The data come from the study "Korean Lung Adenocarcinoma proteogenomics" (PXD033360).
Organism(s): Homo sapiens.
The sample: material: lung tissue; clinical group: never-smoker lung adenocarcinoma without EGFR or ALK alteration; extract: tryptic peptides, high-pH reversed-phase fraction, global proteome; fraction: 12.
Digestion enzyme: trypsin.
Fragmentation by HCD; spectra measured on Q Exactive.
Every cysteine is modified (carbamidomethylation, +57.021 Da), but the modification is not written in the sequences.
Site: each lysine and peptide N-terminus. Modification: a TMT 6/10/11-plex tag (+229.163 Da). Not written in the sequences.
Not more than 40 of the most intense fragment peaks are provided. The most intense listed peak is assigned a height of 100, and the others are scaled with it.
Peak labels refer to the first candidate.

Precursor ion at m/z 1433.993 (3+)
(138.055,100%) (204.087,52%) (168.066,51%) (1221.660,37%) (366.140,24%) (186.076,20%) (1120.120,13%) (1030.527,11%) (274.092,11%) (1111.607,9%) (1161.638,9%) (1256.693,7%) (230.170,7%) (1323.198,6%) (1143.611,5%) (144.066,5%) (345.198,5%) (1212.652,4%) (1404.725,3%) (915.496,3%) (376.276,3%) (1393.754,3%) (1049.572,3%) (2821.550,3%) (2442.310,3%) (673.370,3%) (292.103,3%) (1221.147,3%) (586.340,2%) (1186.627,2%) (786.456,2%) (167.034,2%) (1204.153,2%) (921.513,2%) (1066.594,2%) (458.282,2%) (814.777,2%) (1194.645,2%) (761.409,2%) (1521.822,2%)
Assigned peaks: 376.28 (y(1)), 345.20 (b(1)), 458.28 (b(2)), 586.34 (b(3)), 673.37 (b(4)), 786.46 (b(5)), 915.50 (b(6)), 1030.53 (b(7)), 1143.61 (b(8)), 1256.69 (b(9)), 1393.75 (b(10)), 1521.82 (b(11)), 761.41 (b(11)++), 138.06 (HexNAc fragment oxonium), 144.07 (HexNAc fragment oxonium), 168.07 (HexNAc-2H2O oxonium), 186.08 (HexNAc-H2O oxonium), 204.09 (HexNAc oxonium), 274.09 (NeuAc-H2O oxonium), 292.10 (NeuAc oxonium), 366.14 (HexHexNAc oxonium), 814.78 (Y1+++), 1120.12 (Y0++), 1221.66 (Y1++), 1323.20 (Y2++), 2442.31 (Y1), 230.17 (cleaved tag)
What it could be:
1. DLQSLEDILHQVEN[Glycan:HexNAc4Hex5Fuc1NeuAc1]K isolated at M+1	90%
PTMs: an N-glycan of composition HexNAc4Hex5Fuc1NeuAc1 on N14
Bond coverage: 12 of 14
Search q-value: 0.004
Organism: Homo sapiens
Neutral mass: 4298.957 Da (M+1 peak)
Stretches of unproven order: V12-N14